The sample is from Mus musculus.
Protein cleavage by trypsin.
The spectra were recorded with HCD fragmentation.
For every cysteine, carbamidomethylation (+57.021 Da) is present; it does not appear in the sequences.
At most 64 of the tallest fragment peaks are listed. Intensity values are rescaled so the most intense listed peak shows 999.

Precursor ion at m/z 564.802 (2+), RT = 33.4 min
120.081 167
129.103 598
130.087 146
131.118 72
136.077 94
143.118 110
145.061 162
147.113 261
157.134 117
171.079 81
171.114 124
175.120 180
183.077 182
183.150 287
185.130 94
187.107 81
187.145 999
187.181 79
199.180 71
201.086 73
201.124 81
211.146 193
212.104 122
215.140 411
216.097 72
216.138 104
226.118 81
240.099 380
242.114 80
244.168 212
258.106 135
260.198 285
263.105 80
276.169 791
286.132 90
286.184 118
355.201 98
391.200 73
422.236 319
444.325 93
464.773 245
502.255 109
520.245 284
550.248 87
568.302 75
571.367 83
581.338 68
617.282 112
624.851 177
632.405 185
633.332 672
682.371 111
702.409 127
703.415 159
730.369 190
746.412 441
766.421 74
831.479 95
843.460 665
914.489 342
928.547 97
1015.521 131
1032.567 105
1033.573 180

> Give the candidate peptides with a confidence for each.
LGDPLLEDTR (almost certain)

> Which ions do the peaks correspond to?
175.12,y1
276.17,y2
391.20,y3
520.25,y4
633.33,y5
746.41,y6
843.46,y7
422.24,y7^2
1015.52,y9
171.11,b2
143.12,a2
568.30,int(PLLED)

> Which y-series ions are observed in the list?
y1, y2, y3, y4, y5, y6, y7 and y9.

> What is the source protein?
4-trimethylaminobutyraldehyde dehydrogenase (Aldh9a1, Q9JLJ2), residues 317 to 326.